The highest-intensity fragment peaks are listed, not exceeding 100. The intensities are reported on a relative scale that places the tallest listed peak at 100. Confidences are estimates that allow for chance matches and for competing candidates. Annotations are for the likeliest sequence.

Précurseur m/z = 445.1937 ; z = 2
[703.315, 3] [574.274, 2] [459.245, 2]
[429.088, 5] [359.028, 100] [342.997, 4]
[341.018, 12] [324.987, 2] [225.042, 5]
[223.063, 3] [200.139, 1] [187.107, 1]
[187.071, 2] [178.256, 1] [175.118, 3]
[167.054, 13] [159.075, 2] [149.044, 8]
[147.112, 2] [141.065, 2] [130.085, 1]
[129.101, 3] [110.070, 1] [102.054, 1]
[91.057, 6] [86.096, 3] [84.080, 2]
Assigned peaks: 102.054 (immonium E), 110.070 (immonium H), 159.075 (a2), 175.118 (y1), 187.071 (b2), 459.245 (y3), 574.274 (y4), 703.315 (y5)
Top candidate: GEEDFHR
ID confidence: leaning, 70%
Runners-up: none

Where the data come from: Digestion enzyme: trypsin. Fragmented by HCD.